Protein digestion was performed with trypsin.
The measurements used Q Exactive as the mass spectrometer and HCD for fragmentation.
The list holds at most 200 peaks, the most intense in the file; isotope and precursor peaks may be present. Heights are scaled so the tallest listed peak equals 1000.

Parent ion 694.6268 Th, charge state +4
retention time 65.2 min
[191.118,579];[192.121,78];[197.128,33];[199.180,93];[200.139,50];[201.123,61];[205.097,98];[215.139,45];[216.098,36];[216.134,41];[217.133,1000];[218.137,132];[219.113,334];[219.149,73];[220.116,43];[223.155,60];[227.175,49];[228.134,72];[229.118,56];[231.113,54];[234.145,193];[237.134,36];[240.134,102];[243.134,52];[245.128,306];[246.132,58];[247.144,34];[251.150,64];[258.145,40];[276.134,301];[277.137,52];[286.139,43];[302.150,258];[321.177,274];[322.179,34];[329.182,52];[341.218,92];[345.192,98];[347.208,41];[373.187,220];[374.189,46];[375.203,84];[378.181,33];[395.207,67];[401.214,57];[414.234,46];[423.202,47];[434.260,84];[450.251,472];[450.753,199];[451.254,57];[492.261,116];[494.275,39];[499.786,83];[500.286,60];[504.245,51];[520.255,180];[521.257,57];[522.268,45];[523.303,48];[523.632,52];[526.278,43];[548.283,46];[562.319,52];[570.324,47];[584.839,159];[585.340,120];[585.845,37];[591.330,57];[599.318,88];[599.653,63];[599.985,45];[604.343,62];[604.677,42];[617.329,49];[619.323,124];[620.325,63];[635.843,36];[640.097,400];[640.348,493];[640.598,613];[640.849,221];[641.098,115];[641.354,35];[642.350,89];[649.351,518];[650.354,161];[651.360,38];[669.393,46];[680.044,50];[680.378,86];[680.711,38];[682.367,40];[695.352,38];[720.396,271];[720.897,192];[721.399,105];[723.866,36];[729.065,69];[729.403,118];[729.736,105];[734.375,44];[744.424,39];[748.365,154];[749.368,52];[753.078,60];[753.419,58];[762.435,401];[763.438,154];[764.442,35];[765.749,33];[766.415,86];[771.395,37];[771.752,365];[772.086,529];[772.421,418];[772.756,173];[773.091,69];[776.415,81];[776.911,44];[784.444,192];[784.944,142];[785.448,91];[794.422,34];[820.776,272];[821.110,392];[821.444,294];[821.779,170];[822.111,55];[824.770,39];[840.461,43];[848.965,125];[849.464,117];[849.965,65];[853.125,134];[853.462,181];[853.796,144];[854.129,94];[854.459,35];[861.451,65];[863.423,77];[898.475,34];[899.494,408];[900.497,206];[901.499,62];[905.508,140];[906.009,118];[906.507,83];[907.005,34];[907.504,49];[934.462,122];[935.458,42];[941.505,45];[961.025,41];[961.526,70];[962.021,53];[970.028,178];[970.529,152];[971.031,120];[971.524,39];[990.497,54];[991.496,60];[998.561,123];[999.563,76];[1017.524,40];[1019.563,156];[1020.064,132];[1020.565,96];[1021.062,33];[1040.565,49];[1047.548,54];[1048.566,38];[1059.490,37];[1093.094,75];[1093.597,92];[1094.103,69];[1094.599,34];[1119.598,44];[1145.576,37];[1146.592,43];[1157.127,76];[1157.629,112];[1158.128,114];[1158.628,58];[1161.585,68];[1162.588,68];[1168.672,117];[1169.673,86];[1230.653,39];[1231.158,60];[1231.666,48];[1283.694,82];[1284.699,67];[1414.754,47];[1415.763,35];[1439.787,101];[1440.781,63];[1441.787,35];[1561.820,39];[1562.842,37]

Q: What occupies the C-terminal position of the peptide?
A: Lysine (K).

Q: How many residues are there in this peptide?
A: The peptide has 26 residues.

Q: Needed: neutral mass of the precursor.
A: 2774.478 Da, obtained as 4 × (m/z − 1.00728).

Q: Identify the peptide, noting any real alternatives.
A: FAPFGAFVELEKGVDGLVHISQISSK
Confidence in the match: 0.99

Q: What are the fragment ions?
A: 217.133 is internal-PF-CO, 640.598 is y(24)++++ 2nd isotope, 191.118 is a(2), 772.086 is y(22)+++ isotope, 649.351 is y(6), 640.348 is y(24)++++ isotope, 450.251 is y(8)++, 772.421 is y(22)+++ 2nd isotope, 899.494 is y(8), 762.435 is y(7), 640.097 is y(24)++++, 821.110 is y(23)+++ isotope, 771.752 is y(22)+++, 219.113 is b(2), 245.128 is internal-PF, 276.134 is internal-FGA, 821.444 is y(23)+++ 2nd isotope, 321.177 is y(3), 820.776 is y(23)+++, 720.396 is y(14)++, 302.150 is internal-PFG, 640.849 is y(24)++++ 3rd isotope, 373.187 is internal-APFG, 900.497 is y(8) isotope, 450.753 is y(8)++ isotope, 234.145 is y(2), 784.444 is y(15)++, 720.897 is y(14)++ isotope, 853.462 is y(24)+++ isotope, 520.255 is b(5), 970.028 is y(18)++, 772.756 is y(22)+++ 3rd isotope, 821.779 is y(23)+++ 3rd isotope, 650.354 is y(6) isotope, 584.839 is y(11)++, 1019.563 is y(19)++, 763.438 is y(7) isotope, 970.529 is y(18)++ isotope, 853.796 is y(24)+++ 2nd isotope, 784.944 is y(15)++ isotope, 905.508 is y(17)++, 853.125 is y(24)+++, 1020.064 is y(19)++ isotope, 218.137 is internal-PF-CO isotope, 848.965 is y(16)++, 619.323 is internal-PFGAFV, 998.561 is y(9), 971.031 is y(18)++ 2nd isotope, 585.340 is y(11)++ isotope, 729.403 is y(20)+++ isotope, 906.009 is y(17)++ isotope, 849.464 is y(16)++ isotope, 1168.672 is y(11), 492.261 is a(5), 1158.128 is y(22)++ 2nd isotope, 1157.629 is y(22)++ isotope, 721.399 is y(14)++ 2nd isotope, 729.736 is y(20)+++ 2nd isotope, 240.134 is internal-EK-H2O, 1439.787 is y(14), 205.097 is internal-FG, 1020.565 is y(19)++ 2nd isotope, 854.129 is y(24)+++ 3rd isotope, 1093.597 is y(20)++ isotope, 785.448 is y(15)++ 2nd isotope, 642.350 is y(12)++, 680.378 is y(19)+++ isotope, 1169.673 is y(11) isotope, 434.260 is y(4), 375.203 is internal-GAFV, 499.786 is y(9)++, 906.507 is y(17)++ 2nd isotope, 1283.694 is y(12), 192.121 is a(2) isotope, 1157.127 is y(22)++, 999.563 is y(9) isotope, 1093.094 is y(20)++, 219.149 is internal-FV-CO, 961.526 is y(18)-H2O++ isotope, 1094.103 is y(20)++ 2nd isotope, 729.065 is y(20)+++, 1284.699 is y(12) isotope, 849.965 is y(16)++ 2nd isotope, 251.150 is internal-HI, 1440.781 is y(14) isotope, 620.325 is internal-PFGAFV isotope, 901.499 is y(8) 2nd isotope, 201.123 is internal-IS, 1231.158 is y(23)++ isotope, 500.286 is y(9)++ isotope, 223.155 is internal-HI-CO, 246.132 is internal-PF isotope, 1158.628 is y(22)++ 3rd isotope, 451.254 is y(8)++ 2nd isotope, 521.257 is b(5) isotope, 229.118 is internal-VE, 962.021 is y(18)-H2O++ 2nd isotope, 243.134 is internal-EL, 562.319 is y(5), 329.182 is internal-ISQ, 277.137 is internal-FGA isotope, 680.044 is y(19)+++, 1231.666 is y(23)++ 2nd isotope, 523.303 is y(15)+++, 423.202 is internal-FGAF, 414.234 is internal-EKGV, 374.189 is internal-APFG isotope, 215.139 is internal-EL-CO, 220.116 is b(2) isotope, 286.139 is internal-DGL, 216.134 is y(2)-H2O, 961.025 is y(18)-H2O++, 258.145 is internal-EK, 744.424 is y(7)-H2O, 1230.653 is y(23)++, 651.360 is y(6) 2nd isotope, 680.711 is y(19)+++ 2nd isotope, 585.845 is y(11)++ 2nd isotope, 216.098 is internal-SQ, 237.134 is internal-VH, 764.442 is y(7) 2nd isotope, 1441.787 is y(14) 2nd isotope, 247.144 is internal-FV, 322.179 is y(3) isotope, 1094.599 is y(20)++ 3rd isotope, 907.005 is y(17)++ 3rd isotope, 1021.062 is y(19)++ 3rd isotope